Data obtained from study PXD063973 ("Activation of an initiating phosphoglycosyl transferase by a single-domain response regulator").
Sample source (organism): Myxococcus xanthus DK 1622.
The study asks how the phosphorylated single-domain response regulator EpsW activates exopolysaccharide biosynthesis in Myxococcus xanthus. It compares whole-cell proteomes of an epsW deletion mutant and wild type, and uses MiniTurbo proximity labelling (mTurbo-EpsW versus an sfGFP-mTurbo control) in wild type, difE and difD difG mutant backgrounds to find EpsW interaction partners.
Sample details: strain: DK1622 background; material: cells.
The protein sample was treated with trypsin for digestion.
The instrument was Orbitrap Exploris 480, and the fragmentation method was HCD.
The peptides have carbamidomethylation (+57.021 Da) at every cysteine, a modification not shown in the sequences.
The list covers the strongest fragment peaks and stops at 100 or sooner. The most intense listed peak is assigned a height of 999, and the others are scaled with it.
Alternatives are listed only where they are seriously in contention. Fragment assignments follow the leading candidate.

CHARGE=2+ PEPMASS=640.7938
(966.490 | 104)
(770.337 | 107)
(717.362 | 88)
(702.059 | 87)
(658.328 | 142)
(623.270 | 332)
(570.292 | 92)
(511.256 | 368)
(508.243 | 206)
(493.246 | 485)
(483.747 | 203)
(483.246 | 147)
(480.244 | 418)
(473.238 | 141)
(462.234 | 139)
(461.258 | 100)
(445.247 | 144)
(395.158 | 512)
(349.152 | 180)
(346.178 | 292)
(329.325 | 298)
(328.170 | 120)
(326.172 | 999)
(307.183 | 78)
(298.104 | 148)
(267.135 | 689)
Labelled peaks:
  267.135 y2
  511.256 y4
  658.328 y5
  298.104 b3
  395.158 b4
  508.243 b5
  623.270 b6
  770.337 b7
  493.246 y4-H2O
  480.244 a5
  326.172 int PID
  346.178 int PFT
  473.238 int PIDF
  570.292 int PIDFP
  717.362 int PIDFPF
Ranking:
1) [-17.0265]-QGEPIDFPFTF (prob. 99%)
PTMs: cyclisation to pyroglutamate on the N-terminus | Elemental formula: C63H81N11O18 | Calculated monoisotopic mass: 1279.5761 Da | Precursor mass error: -2.4 ppm | Matched intensity: 76% | Cleavages seen: 6 of 10 | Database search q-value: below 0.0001 | From protein: Adventurous gliding motility protein AgmX (agmX, Q1D2V2) | Position in protein: 664-674 | Neutral mass: 1279.573 Da | Order taken from the database: Q1-E3, P8-F9, T10-F11